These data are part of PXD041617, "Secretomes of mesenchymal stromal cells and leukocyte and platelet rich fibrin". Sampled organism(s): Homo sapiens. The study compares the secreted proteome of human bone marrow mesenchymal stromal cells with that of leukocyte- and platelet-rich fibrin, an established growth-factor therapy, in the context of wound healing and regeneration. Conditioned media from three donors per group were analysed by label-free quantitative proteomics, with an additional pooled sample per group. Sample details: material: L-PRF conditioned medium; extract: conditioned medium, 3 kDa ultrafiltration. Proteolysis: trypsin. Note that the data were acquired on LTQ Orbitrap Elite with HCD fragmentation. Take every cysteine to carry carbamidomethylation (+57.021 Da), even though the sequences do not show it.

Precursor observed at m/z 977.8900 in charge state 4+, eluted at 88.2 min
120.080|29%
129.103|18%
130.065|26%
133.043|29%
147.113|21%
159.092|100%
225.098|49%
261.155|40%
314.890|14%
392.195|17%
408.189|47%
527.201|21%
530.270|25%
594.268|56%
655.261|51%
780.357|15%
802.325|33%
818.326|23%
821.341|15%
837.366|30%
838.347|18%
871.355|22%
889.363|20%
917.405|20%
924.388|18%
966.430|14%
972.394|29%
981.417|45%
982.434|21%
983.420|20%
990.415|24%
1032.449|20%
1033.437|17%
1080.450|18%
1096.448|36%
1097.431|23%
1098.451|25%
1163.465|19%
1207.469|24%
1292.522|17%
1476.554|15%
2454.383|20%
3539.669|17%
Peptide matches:
#1 SHNGMQFSTWDNDNDKFEGNCAEQDGSGWWM[Oxidation]NK | 50%
#2 SHNGMQFSTWDNDNDKFEGNCAEQDGSGWW[Oxidation]MNK | 45%
The fragments leave the site open.
From protein: Fibrinogen gamma chain (FGG, P02679); Location: 332-364; Taxon: Homo sapiens
Peak labels (top candidate):
159.092	imm W
594.268	y4
655.261	b6
225.098	b2
408.189	y3
981.417	y8
261.155	y2
1096.448	y9
802.325	b7
837.366	y6
972.394	b9-H2O
120.080	imm F
133.043	imm C(cam)
530.270	y4-CH4SO
990.415	b9
1207.469	y10-NH3
1097.431	b19-NH3^2
871.355	b8-H2O
147.113	y1
527.201	b5
1032.449	y9-CH4SO
889.363	b8
1080.450	y18^2
924.388	y7
129.103	y1-H2O
780.357	y5